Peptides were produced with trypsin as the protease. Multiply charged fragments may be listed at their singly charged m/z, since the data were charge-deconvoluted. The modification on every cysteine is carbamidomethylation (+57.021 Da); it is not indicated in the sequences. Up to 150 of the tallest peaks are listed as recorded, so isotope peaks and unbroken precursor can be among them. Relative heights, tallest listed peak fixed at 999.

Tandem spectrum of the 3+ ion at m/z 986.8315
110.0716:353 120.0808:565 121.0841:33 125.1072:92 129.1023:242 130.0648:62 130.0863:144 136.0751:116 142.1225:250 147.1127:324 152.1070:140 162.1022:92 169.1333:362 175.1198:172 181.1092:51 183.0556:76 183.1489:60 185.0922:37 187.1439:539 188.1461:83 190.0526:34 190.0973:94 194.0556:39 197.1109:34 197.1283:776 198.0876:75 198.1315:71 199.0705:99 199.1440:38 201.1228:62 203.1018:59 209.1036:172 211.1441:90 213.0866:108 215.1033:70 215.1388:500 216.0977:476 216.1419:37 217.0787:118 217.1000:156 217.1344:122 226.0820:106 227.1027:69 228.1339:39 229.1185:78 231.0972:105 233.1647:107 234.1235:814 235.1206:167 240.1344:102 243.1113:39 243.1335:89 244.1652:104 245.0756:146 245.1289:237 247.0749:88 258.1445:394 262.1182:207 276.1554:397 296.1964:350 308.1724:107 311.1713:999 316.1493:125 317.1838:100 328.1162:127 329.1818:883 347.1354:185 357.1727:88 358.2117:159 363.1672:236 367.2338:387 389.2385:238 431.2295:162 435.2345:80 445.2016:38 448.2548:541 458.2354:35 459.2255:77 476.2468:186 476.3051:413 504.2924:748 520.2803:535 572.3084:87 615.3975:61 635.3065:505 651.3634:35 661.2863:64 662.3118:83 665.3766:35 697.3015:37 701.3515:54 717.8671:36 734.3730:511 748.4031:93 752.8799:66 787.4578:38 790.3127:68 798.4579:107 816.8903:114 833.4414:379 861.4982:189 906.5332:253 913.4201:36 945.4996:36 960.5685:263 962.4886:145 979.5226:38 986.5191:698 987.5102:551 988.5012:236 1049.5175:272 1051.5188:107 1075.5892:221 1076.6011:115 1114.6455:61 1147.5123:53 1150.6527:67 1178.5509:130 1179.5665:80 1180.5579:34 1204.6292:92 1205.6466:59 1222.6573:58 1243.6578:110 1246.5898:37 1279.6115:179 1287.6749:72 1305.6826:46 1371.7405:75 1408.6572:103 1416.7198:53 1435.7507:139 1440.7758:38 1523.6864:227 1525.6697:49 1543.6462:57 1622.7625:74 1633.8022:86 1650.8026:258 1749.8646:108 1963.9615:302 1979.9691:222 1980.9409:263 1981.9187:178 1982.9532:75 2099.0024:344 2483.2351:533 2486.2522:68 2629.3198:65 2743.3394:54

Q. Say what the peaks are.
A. y(1)+ (147.1127); y(2)+ (276.1554); y(3)+ (389.2385); y(4)+ (520.2803); y(5)+ (635.3065); y(6)+ (734.3730); y(7)+ (833.4414); y(8)+ (962.4886); y(9)+ (1049.5175); y(10)+ (1178.5509); y(11)+ (1279.6115); y(12)+ (1408.6572); y(13)+ (1523.6864); y(14)+ (1622.7625); y(17)+ (1979.9691); y(22)+ (2483.2351); b(2)+ (215.1388); b(3)+ (329.1818); b(4)+ (476.2468); b(9)+ (979.5226); y(1)-H2O+ (129.1023); y(1)-NH3+ (130.0863); y(2)-H2O+ (258.1445); y(18)-H2O+ (2099.0024); b(2)-H2O+ (197.1283); b(3)-H2O+ (311.1713); b(4)-H2O+ (458.2354); b(4)-NH3+ (459.2255); a(2)+ (187.1439); a(4)+ (448.2548); internal AH-CO (181.1092); internal TN-H2O (198.0876); internal VV (199.1440); internal EV-CO (201.1228); internal ET-CO (203.1018); internal AH (209.1036); internal ET-H2O (213.0866); internal VD (215.1033); internal TN (216.0977); internal FP-CO (217.1344); internal EV (229.1185); internal ET (231.0972); internal NF-CO (234.1235); internal HP (235.1206); internal IE (243.1335); internal DE (245.0756); internal FP (245.1289); internal DM (247.0749); internal NF (262.1182); internal PVV (296.1964); internal VAH (308.1724); internal SEV (316.1493); internal PFL (358.2117); internal TNF (363.1672); internal PVVA (367.2338); internal PVVAH (504.2924); internal PFLVD (572.3084); internal PFLVDE (701.3515); immonium H (110.0716); immonium F (120.0808); immonium F isotope (121.0841); a(2)+ isotope (188.1461); b(2)-H2O+ isotope (198.1315); b(2)+ isotope (216.1419); internal TN isotope (217.1000)

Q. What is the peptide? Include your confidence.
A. LTNFPVVAHPFLVDETESEVVDMIEK
Reliability: firm, 99%

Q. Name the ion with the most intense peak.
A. The ion at m/z 311.1713 is b(3)-H2O+, corresponding to the first 3 residues (LTN), charge 1+ after loss of water.

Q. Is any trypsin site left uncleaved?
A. None were missed.